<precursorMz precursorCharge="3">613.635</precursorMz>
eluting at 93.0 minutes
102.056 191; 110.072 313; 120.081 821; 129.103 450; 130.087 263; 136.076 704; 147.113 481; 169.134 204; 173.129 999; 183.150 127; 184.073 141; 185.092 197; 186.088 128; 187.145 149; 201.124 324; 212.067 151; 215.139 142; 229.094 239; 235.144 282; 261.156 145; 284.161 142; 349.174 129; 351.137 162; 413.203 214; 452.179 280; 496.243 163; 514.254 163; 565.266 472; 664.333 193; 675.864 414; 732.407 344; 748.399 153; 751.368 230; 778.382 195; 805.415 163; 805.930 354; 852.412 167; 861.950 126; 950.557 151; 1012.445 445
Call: SLPSVETLGCTSVICSDK (prob. 98%)
Mods: none
Share of listed intensity explained: 46%
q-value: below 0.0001
Peak annotations:
immonium E	102.056
y1-H2O	129.103
y1-NH3	130.087
y1	147.113
a2	173.129
b2	201.124
internal PSV	284.161
y3	349.174
internal PSVE	413.203
y4	452.179
internal PSVET	514.254
y5	565.266
y6	664.333
y7	751.368
y8	852.412
y10	1012.445

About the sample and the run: The sample is from Mus musculus. Sample details: strain: C57BL/10J; extract: SDS lysate, MED FASP LysC and trypsin digest. Peptides were produced with trypsin as the protease. Acquisition details: instrument Q Exactive HF, fragmentation HCD.